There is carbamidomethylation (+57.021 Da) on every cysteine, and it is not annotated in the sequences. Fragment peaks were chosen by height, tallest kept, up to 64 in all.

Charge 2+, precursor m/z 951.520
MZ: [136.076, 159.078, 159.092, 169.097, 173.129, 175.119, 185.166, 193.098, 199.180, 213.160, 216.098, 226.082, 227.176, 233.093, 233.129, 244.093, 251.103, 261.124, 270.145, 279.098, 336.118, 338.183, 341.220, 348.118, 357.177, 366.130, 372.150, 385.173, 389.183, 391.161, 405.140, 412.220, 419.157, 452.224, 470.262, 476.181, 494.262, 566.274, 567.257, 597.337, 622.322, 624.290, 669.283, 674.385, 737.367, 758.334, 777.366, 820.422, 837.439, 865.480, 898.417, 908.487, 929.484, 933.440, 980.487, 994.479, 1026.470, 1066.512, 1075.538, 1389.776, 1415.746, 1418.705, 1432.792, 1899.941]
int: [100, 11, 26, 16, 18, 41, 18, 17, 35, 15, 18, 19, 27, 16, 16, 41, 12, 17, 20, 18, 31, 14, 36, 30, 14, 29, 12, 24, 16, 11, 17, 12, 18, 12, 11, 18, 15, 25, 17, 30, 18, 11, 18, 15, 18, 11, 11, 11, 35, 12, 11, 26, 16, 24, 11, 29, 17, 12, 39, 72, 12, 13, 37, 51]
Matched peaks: y6 674.39 | y8 908.49 | y14 1432.79 | b2 227.18 | b3 341.22 | b4 470.26 | y7-NH3 820.42 | y14-NH3 1415.75 | a2 199.18 | PTA internal 270.15 | INE internal 357.18 | PTAAA internal 412.22 | imm. Y 136.08
Shortlist: {"IINEPTAAALAYGLDKAK[Carbamyl]": 0.35}
Precursor neutral mass: 1901.025 Da

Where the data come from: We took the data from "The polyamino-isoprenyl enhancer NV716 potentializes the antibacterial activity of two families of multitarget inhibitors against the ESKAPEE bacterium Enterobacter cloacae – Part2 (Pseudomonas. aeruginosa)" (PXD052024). Sample source (organism): Pseudomonas aeruginosa BWHPSA046. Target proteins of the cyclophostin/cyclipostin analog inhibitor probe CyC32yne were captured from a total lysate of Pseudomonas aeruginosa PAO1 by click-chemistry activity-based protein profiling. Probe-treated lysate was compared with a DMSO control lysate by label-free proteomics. Recorded for this sample: strain: PAO1; material: total cell lysate; extract: streptavidin enrichment of desthiobiotin-clicked proteins. The protease used was trypsin. Mass spectrometer: Q Exactive Plus. Fragment peaks have been charge-reduced to 1+ wherever their charge could be determined.